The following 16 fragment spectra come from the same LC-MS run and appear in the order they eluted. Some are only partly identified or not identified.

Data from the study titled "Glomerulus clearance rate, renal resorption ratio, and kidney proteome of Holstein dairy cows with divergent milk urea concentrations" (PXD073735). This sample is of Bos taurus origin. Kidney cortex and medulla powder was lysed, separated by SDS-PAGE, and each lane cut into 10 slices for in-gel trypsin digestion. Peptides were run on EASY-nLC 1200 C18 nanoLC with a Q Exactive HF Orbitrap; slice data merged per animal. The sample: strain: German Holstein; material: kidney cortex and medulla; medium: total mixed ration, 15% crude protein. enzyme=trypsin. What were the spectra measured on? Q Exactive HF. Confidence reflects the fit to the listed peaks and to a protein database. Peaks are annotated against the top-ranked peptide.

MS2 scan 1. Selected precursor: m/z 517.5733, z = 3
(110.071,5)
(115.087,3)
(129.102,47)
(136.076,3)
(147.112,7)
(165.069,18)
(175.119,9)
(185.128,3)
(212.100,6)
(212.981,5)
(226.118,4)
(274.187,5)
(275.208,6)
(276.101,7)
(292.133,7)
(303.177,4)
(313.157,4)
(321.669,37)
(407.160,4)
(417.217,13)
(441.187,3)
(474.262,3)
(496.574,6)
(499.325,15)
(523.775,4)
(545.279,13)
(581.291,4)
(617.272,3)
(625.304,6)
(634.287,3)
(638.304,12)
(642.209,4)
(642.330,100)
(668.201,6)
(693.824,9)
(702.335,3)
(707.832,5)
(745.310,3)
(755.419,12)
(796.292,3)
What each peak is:
- 175.119: y1
- 303.177: y2
- 417.217: y3
- 545.279: y4
- 642.330: y5
- 321.669: y5^2
- 755.419: y6
- 523.775: y8^2
- 581.291: y9^2
- 638.304: y10^2
- 702.335: y11^2
- 276.101: b2
- 668.201: b5
- 796.292: b6
- 625.304: y5-NH3
- 313.157: y5-NH3^2
- 693.824: y11-NH3^2
- 212.100: b2-CH4SO
- 226.118: int(PQ)
- 292.133: int(M(diox)K)
- 407.160: int(DM(diox)K)
Top candidate: M(ox)QNDM(diox)KLPQNQR
Est. probability: 0.90

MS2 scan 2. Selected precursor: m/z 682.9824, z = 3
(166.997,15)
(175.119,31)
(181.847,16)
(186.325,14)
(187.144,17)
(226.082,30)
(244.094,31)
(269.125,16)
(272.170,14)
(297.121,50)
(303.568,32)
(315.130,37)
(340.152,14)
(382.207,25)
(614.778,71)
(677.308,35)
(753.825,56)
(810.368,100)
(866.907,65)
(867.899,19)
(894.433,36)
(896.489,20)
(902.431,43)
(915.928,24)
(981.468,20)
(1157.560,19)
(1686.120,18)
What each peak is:
- 175.119: y1
- 894.433: y8
- 981.468: y9
- 753.825: y13^2
- 810.368: y14^2
- 866.907: y15^2
- 902.431: y16^2
- 244.094: b2
- 315.130: b3
- 226.082: b2-H2O
- 297.121: b3-H2O
- 677.308: prec-NH3^3
Top candidate: ENALLYDPQSSSSSNKER and a sodium ion in place of a proton (+21.982 Da), position not fixed by the fragments
Est. probability: 0.40

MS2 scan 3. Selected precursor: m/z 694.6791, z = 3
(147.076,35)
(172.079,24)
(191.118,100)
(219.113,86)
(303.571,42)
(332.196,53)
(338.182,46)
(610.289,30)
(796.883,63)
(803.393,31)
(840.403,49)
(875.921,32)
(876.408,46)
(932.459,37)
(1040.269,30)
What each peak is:
- 147.076: y1
- 796.883: y14^2
- 840.403: y15^2
- 932.459: y17^2
- 219.113: b2
- 332.196: b3
- 875.921: b16^2
- 191.118: a2
Top candidate: AFLASPEHMNRPINGN(deam)GKQ
Est. probability: 0.65
Other candidates: AFLASPEHMNRPIN(deam)GNGKQ (confidence 0.10); AFLASPEHMNRPINGNGKQ(deam) (confidence 0.10)
Positional isomers that this scan does not fully resolve.

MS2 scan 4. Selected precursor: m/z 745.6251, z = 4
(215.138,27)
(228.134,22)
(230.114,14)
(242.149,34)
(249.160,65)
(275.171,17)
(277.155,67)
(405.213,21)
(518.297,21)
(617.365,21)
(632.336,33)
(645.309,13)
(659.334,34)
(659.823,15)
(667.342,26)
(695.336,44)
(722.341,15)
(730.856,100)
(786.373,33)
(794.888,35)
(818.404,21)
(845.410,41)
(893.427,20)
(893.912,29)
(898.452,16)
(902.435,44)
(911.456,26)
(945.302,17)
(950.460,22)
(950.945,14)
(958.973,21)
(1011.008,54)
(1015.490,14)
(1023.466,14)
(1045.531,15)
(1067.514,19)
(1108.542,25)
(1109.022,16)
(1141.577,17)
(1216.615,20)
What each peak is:
- 275.171: y2
- 632.336: y6
- 659.823: y12^2
- 695.336: y13^2
- 730.856: y14^2
- 794.888: y15^2
- 845.410: y16^2
- 902.435: y17^2
- 958.973: y18^2
- 277.155: b2
- 518.297: b4
- 617.365: b5
- 722.341: y14-NH3^2
- 786.373: y15-NH3^2
- 893.427: y17-H2O^2
- 893.912: y17-NH3^2
- 950.460: y18-NH3^2
- 1109.022: y21-NH3^2
- 249.160: a2
- 228.134: int(QV)
- 230.114: int(QT)
- 242.149: int(LQ)
- 405.213: int(YLQ)
Top candidate: IYLQVQTSELNTQAAERDASQGTAQQK as its M+1 isotope
Est. probability: 0.85

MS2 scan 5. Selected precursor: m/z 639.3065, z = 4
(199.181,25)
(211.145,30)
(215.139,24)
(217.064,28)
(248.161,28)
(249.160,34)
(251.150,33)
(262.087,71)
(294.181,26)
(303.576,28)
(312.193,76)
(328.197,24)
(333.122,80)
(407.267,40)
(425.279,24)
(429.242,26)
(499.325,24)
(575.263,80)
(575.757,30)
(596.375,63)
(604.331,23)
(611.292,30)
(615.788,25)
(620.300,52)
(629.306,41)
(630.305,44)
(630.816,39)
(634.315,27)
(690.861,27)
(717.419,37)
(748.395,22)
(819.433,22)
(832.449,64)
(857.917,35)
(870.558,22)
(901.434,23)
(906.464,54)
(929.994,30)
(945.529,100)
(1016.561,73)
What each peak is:
- 748.395: y6
- 819.433: y7
- 906.464: y8
- 634.315: y11^2
- 690.861: y12^2
Top candidate: KFYQAEM(ox)EELDFVSATEQSRK as its M+2 isotope
Est. probability: 0.90

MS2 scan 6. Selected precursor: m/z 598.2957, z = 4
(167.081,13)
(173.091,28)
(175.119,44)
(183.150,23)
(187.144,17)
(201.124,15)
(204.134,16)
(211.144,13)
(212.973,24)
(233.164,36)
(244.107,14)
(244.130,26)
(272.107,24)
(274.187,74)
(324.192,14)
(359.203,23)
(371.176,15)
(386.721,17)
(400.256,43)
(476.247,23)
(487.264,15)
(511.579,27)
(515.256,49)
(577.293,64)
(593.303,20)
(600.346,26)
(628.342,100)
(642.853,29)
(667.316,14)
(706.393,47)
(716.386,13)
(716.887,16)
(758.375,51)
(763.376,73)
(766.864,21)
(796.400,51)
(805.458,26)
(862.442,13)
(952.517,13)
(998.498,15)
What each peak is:
- 175.119: y1
- 274.187: y2
- 476.247: y4
- 577.293: y5
- 763.376: y6
- 862.442: y7
- 515.256: b5
- 628.342: b6
- 998.498: b9
- 487.264: a5
- 600.346: a6
- 371.176: int(PC(pam)V)
Top candidate: GRTEAIPC(pam)VVGDEEVWTSDVR as its M+1 isotope
Est. probability: 0.90

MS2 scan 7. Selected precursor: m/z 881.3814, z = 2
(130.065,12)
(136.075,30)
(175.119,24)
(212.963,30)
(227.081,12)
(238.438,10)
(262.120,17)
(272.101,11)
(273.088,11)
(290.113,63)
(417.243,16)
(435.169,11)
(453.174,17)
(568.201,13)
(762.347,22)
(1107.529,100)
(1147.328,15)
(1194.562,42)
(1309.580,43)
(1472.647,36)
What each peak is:
- 175.119: y1
- 417.243: y3
- 1107.529: y9
- 1194.562: y10
- 1309.580: y11
- 1472.647: y12
- 290.113: b2
- 453.174: b3
- 568.201: b4
- 272.101: b2-H2O
- 435.169: b3-H2O
- 262.120: a2
- 136.075: imm(Y)
Top candidate: SW(ox)YDSPTFTEDLER
Est. probability: 0.40

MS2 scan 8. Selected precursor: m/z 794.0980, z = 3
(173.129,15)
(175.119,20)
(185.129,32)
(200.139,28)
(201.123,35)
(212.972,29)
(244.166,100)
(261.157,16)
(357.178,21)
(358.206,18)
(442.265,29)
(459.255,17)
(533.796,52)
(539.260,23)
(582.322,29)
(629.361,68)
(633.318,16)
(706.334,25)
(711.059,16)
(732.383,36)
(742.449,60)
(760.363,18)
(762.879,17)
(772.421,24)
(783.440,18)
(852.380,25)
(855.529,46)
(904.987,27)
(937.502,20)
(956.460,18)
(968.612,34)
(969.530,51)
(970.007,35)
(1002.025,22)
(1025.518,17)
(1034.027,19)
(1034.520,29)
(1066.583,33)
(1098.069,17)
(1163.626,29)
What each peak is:
- 244.166: y2
- 358.206: y3
- 459.255: y4
- 629.361: y6
- 742.449: y7
- 855.529: y8
- 968.612: y9
- 783.440: y14^2
- 904.987: y16^2
- 1034.027: y18^2
- 1098.069: y19^2
- 732.383: y19^3
- 185.129: b2
- 442.265: b4
- 706.334: b12^2
- 762.879: b13^2
- 1025.518: y18-NH3^2
- 200.139: int(AK)
- 1034.520: y18^2 M+1
Top candidate: LAKEEGWLAEHM(ox)LILGITNPK as its M+1 isotope
Est. probability: 0.95

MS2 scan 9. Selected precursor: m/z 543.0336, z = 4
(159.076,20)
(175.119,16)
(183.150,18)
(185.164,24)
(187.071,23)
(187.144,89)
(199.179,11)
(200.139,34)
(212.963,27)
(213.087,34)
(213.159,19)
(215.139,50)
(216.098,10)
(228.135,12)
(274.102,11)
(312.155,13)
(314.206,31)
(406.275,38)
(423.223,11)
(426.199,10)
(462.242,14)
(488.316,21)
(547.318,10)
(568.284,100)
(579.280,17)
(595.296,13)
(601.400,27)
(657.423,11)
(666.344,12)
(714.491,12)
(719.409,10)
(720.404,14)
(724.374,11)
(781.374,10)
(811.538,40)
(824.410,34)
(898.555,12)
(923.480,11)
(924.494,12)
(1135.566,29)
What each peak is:
- 423.223: y3
- 666.344: y5
- 824.410: y7
- 923.480: y8
- 462.242: y8^2
- 1135.566: y10
- 568.284: y10^2
- 215.139: b2
- 314.206: b3
- 781.374: y14-NH3^2
- 187.144: a2
- 159.076: int(SA)
- 185.164: int(IV-CO)
- 200.139: int(AK)
- 213.087: int(PD)
- 213.159: int(IV)
- 216.098: int(TN)
- 228.135: int(NL)
- 312.155: int(PDV)
Top candidate: TIVLYDTNLPDVSAKDFEK as its M+1 isotope
Est. probability: 0.90

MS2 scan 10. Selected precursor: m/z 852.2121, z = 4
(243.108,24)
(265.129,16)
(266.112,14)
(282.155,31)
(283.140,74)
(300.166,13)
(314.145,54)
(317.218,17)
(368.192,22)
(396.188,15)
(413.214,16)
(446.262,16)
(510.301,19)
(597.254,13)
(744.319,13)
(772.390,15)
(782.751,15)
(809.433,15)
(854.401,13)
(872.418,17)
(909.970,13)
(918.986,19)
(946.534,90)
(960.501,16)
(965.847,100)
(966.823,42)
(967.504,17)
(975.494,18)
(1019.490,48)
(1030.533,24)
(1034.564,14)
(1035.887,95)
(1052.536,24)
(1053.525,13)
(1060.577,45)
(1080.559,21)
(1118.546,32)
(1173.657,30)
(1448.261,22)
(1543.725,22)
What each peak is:
- 946.534: y8
- 1060.577: y9
- 1173.657: y10
- 1448.261: y26^2
- 965.847: y26^3
- 1035.887: y28^3
- 300.166: b3
- 510.301: b5
- 909.970: b17^2
- 1052.536: b20^2
- 282.155: b3-H2O
- 283.140: b3-NH3
Top candidate: NGKPLPGSLQSLRPDEEVGEKLNPSFLDLVR as its M+1 isotope
Est. probability: 0.60

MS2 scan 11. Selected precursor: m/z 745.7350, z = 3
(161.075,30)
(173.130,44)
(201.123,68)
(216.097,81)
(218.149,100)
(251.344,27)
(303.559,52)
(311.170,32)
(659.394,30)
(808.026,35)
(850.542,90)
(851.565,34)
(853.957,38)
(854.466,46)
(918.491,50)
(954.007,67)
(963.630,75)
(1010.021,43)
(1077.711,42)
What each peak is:
- 218.149: y2
- 850.542: y8
- 963.630: y9
- 918.491: y16^2
- 954.007: y17^2
- 201.123: b2
- 311.170: b3-H2O
- 173.130: a2
- 216.097: int(SQ)
Top candidate: ISQAEEEDQ(deam)QLLGHLLLVAK
Est. probability: 0.45
Other candidates: ISQAEEEDQQ(deam)LLGHLLLVAK (confidence 0.40)
Positional isomers that this scan does not fully resolve.

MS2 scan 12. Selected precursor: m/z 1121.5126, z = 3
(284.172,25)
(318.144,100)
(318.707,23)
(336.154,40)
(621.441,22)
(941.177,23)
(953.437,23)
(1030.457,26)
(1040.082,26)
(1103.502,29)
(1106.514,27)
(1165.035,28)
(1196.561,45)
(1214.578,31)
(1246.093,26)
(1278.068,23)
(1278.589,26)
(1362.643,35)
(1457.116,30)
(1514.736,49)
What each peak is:
- 284.172: y2
- 953.437: y16^2
- 1103.502: y18^2
- 1196.561: y20^2
- 1278.068: y21^2
- 336.154: b3
- 318.144: b3-H2O
Top candidate: STFLGDWYSVNWM(ox)EDSDVEDLTKETLHK as its M+1 isotope
Est. probability: 0.55

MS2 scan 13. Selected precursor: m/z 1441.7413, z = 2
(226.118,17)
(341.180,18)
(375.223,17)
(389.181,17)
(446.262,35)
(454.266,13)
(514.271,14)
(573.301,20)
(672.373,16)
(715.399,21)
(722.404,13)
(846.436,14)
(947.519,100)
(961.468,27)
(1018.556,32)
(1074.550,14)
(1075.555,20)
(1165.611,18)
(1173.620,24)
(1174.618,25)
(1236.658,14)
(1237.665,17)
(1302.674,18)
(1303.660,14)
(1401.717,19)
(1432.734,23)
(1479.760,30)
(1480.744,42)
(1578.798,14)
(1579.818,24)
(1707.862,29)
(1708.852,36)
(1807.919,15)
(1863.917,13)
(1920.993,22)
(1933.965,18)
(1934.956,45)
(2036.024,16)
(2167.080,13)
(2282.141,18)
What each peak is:
- 375.223: y3
- 446.262: y4
- 722.404: y6
- 947.519: y8
- 1018.556: y9
- 1165.611: y10
- 1236.658: y11
- 1480.744: y13
- 1579.818: y14
- 1708.852: y15
- 1807.919: y16
- 1920.993: y17
- 2036.024: y18
- 2167.080: y19
- 715.399: b7
- 846.436: b8
- 961.468: b9
- 1074.550: b10
- 1173.620: b11
- 1302.674: b12
- 1401.717: b13
- 1863.917: b17
- 1934.956: b18
- 1303.660: b24^2
- 341.180: b4-H2O
- 454.266: b5-H2O
- 1432.734: prec-NH3^2
- 226.118: int(PQ)
- 389.181: int(PQY)
- 573.301: int(PQYLA)
- 672.373: int(PQYLAV)
- 1075.555: b10 M+1
- 1174.618: b11 M+1
- 1237.665: y11 M+1
Top candidate: TGLSLKDMDLVEVN(deam)EAFAPQYLAVEK as its M+1 isotope
Est. probability: 0.80
Other candidates: TGLSLKDMDLVEVNEAFAPQYLAVEK as its M+2 isotope (confidence 0.05)
The 1 Da shift has two readings: isotope or deamidation.

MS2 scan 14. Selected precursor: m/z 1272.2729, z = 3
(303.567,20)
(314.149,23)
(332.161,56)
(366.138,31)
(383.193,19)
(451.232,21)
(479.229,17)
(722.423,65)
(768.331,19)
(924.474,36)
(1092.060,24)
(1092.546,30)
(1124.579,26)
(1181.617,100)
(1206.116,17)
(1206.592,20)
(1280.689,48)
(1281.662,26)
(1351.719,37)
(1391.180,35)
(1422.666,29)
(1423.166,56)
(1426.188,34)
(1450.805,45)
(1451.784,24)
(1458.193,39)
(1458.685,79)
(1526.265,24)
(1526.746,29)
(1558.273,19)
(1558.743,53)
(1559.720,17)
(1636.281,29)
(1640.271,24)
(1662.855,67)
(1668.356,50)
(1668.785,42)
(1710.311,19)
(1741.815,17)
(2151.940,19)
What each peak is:
- 722.423: y6
- 924.474: y8
- 1124.579: y10
- 1181.617: y11
- 1280.689: y12
- 1351.719: y13
- 1450.805: y14
- 1662.855: y16
- 1092.060: y20^2
- 1206.116: y22^2
- 1423.166: y26^2
- 1458.685: y27^2
- 1558.743: y29^2
- 1668.785: y31^2
- 332.161: b3
- 479.229: b4
- 1526.746: y29-CH4SO^2
- 314.149: b3-H2O
- 768.331: b7-H2O
- 451.232: a4
- 383.193: int(PDVA)
Top candidate: SPFFGYSIAGN(deam)M(ox)DLDRNSYPDVAVGSLSDSVTIFR
Est. probability: 0.70
Other candidates: SPFFGYSIAGNM(ox)DLDRN(deam)SYPDVAVGSLSDSVTIFR (confidence 0.20)

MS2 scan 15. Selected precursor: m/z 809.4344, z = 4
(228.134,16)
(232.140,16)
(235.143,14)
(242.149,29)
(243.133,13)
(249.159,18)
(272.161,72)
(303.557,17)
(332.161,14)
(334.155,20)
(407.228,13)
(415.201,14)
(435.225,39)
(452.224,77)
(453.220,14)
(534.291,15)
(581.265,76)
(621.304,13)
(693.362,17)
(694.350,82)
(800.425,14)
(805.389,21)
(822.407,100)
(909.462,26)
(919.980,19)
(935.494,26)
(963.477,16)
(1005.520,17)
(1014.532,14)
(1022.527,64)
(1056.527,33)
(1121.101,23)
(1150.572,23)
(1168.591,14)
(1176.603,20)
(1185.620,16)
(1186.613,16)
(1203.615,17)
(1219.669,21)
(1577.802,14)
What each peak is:
- 232.140: y2
- 452.224: y4
- 581.265: y5
- 694.350: y6
- 822.407: y7
- 935.494: y8
- 1022.527: y9
- 1150.572: y10
- 1121.101: y20^2
- 272.161: b3
- 435.225: b4
- 534.291: b5
- 805.389: y7-NH3
- 1176.603: y21-NH3^2
- 407.228: a4
- 228.134: int(LN)
- 242.149: int(IQ)
- 243.133: int(LE)
- 332.161: int(SMI)
Top candidate: SAIYVSMIQTLAQLHSLNIQSLQLEGYGR as its M+1 isotope
Est. probability: 0.75
Other candidates: SAIYVSMIQTLAQLHSLN(deam)IQSLQLEGYGR (confidence 0.05)
The 1 Da shift has two readings: isotope or deamidation.

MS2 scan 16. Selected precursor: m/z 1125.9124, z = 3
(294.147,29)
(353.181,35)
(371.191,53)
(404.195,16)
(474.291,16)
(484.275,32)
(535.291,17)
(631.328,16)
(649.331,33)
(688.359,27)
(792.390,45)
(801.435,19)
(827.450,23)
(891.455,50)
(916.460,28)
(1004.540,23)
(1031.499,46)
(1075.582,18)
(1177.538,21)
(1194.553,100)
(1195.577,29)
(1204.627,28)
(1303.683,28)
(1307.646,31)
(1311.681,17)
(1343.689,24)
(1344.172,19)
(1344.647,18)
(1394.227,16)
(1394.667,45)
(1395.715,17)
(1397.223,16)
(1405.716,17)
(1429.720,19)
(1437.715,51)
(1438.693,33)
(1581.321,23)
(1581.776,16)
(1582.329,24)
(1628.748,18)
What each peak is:
- 294.147: y2
- 535.291: y4
- 649.331: y5
- 792.390: y6
- 891.455: y7
- 1004.540: y8
- 1075.582: y9
- 1204.627: y10
- 1303.683: y11
- 1343.689: y25^2
- 1394.227: y26^2
- 1437.715: y27^2
- 1581.321: y30^2
- 404.195: y3-H2O
- 1311.681: y25-CH4SO^2
- 1405.716: y27-CH4SO^2
- 371.191: b4-H2O
- 484.275: b5-H2O
Top candidate: TLSSISTSTDAASVVHSTDLVVEAIVE(me)NLQM(ox)K
Est. probability: 0.40